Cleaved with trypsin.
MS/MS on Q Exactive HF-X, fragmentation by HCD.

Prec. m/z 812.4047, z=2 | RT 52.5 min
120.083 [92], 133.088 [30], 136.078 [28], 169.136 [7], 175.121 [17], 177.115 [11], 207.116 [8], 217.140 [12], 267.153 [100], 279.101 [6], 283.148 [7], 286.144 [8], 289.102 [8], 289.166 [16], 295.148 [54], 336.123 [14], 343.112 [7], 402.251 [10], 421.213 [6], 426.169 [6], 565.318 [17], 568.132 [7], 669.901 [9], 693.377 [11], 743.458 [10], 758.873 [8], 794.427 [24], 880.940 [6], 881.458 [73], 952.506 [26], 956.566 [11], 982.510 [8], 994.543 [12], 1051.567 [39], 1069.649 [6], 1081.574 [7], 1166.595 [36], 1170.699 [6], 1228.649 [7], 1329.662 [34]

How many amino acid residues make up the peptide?
Residues: 13.

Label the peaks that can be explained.
175.121 (y1) | 289.166 (y2) | 402.251 (y3) | 565.318 (y4) | 693.377 (y5) | 794.427 (y6) | 881.458 (y7) | 994.543 (y8) | 1051.567 (y9) | 1166.595 (y10) | 1329.662 (y11) | 295.148 (b2) | 267.153 (a2) | 279.101 (int. YD) | 286.144 (int. DGL) | 336.123 (int. YDG) | 426.169 (int. FYD) | 120.083 (F immonium) | 136.078 (Y immonium)

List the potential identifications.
{"FFYDGLSTQYINR": 0.99}

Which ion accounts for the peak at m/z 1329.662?
m/z 1329.662 is due to y11, that is, the last 11 residues (YDGLSTQYINR), charge 1+.

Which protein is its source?
DnaD domain protein (MX635_07460, A0AAW8RA45, Carnobacterium divergens), residues 204 to 216.

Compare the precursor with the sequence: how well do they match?
Calc. m/z 812.3937, error +13.5 ppm.

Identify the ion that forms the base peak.
The ion a2 gives the peak at m/z 267.153; it corresponds to the first 2 residues (FF), charge 1+, minus CO.